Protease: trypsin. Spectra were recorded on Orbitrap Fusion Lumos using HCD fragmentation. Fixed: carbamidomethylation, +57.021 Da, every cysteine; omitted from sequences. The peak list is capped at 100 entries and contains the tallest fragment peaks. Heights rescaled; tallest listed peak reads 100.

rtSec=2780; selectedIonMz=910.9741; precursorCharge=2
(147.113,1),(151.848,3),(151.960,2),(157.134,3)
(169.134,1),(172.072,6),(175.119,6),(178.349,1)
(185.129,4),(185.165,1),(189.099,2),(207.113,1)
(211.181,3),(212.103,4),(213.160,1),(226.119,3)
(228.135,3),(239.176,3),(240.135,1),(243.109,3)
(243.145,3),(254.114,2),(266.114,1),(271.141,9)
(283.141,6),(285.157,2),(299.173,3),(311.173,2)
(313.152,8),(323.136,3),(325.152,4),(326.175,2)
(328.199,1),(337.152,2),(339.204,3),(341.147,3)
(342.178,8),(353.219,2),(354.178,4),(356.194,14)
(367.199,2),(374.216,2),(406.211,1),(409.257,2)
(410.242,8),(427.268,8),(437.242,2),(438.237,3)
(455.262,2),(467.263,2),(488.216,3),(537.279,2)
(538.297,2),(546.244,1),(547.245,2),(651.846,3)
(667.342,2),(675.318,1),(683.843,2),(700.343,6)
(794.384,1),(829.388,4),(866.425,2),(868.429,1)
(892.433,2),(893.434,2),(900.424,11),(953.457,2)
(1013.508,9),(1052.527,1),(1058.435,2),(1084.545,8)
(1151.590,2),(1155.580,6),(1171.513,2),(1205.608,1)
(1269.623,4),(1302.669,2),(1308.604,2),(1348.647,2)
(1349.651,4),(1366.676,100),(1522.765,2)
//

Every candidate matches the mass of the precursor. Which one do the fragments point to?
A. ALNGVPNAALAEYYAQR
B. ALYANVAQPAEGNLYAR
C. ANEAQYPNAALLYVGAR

A: ALNGVPNAALAEYYAQR.

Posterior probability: 0.90
Explained peaks:
* 157.134 = a(2)
* 172.072 = int. NG
* 175.119 = y(1)
* 185.129 = b(2)
* 212.103 = int. PN
* 228.135 = int. LN
* 271.141 = int. NGV
* 283.141 = int. PNA
* 285.157 = int. LNG
* 299.173 = b(3)
* 311.173 = int. VPN
* 328.199 = a(4)
* 354.178 = int. PNAA
* 356.194 = b(4)
* 374.216 = y(3)
* 427.268 = a(5)
* 438.237 = b(5)-17
* 455.262 = b(5)
* 467.263 = int. PNAAL
* 537.279 = y(4)
* 538.297 = int. PNAALA
* 683.843 = y(12)^2+
* 700.343 = y(5)
* 829.388 = y(6)
* 900.424 = y(7)
* 1013.508 = y(8)
* 1084.545 = y(9)
* 1155.580 = y(10)
* 1269.623 = y(11)
* 1349.651 = y(12)-17
* 1366.676 = y(12)
* 1522.765 = y(14)